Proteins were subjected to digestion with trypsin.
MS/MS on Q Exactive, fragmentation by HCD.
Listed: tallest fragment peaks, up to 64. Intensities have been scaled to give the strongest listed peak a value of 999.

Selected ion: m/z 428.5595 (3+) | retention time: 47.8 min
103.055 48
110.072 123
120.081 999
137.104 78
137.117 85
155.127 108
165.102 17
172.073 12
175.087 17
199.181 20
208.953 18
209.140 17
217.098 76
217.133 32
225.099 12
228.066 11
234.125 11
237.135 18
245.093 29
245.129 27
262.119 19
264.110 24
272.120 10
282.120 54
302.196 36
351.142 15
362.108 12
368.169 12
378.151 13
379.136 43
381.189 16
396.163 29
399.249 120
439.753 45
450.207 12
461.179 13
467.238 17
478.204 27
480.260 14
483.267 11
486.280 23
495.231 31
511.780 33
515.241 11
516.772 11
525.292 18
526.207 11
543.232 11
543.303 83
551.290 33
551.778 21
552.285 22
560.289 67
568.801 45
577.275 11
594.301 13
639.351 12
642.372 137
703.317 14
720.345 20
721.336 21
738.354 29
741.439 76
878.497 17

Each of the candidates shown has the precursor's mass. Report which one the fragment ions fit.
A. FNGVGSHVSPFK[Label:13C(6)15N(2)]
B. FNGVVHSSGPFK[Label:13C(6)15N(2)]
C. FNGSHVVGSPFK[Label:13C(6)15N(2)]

Pick C, FNGSHVVGSPFK[Label:13C(6)15N(2)].

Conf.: high
Peak assignments:
110.072 Imm-H
120.081 Imm-F
137.117 y1-H2O
155.127 y1
172.073 NG internal
209.140 HV-CO internal
217.133 PF-CO internal
225.099 SH internal
234.125 a2
237.135 HV internal
245.093 b2-NH3
245.129 PF internal
262.119 b2
264.110 GSH-H2O internal
272.120 b5++
282.120 GSH internal
302.196 y2
381.189 GSHV internal
396.163 NGSH internal
399.249 y3
439.753 y8++
483.267 y9++
486.280 y4
511.780 y10++
525.292 y5-H2O
526.207 b5-NH3
543.232 b5
543.303 y5
560.289 y11-NH3++
568.801 y11++
642.372 y6
741.439 y7
878.497 y8